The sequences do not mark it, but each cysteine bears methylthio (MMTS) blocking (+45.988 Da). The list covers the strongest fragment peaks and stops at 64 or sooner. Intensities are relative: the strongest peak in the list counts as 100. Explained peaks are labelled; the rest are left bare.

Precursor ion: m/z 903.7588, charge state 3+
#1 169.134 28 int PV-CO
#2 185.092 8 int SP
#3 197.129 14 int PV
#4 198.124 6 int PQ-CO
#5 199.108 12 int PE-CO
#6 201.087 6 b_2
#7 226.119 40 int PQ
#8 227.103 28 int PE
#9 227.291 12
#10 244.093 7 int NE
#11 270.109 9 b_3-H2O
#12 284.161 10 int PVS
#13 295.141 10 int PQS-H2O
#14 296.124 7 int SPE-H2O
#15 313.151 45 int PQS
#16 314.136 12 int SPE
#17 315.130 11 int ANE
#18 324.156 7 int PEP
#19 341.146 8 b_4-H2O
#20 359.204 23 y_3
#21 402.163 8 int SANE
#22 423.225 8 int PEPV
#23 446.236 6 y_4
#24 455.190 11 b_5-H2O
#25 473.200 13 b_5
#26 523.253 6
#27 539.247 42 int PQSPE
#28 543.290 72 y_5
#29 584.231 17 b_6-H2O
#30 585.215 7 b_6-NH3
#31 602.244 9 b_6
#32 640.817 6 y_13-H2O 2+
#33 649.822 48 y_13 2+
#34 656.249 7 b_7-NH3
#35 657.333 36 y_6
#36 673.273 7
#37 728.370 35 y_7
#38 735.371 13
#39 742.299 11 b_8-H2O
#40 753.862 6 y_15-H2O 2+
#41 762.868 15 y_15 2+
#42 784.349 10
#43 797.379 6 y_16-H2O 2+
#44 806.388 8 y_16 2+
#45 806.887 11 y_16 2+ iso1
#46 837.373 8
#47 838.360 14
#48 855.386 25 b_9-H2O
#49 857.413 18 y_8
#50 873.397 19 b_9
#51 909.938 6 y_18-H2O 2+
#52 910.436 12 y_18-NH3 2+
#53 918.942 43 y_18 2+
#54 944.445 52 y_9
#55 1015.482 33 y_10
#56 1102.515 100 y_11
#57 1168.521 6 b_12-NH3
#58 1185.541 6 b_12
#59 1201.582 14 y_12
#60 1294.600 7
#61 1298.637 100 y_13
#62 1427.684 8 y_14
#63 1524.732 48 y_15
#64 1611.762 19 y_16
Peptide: EASANEASLPQSPEPVSASEANPSPSR
Reliability: 99%
Also possible: n/a
Modified residues: none; Chemical formula: C111H177N33O46; Calculated mass: 2708.2525 Da; Precursor mass error: +0.7 ppm; Share of listed intensity explained: 94%; Bond coverage: 18 of 26; Residues whose order the peaks leave open: E1-A2, S3-N5, A7-L9, P10-Q11, P25-R27

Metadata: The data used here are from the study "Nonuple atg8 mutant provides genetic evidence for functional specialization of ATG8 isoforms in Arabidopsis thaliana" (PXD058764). The sample derives from Arabidopsis thaliana. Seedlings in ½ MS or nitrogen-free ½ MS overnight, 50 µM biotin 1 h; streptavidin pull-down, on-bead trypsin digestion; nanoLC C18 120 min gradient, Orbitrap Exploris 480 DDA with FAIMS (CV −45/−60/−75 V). Sample conditions: strain: Col-0; material: seedlings, 7-day-old; extract: streptavidin pull-down of biotinylated proteins, on-bead trypsin digest. Proteins were proteolysed with trypsin. Data were collected with HCD fragmentation on Orbitrap Exploris 480.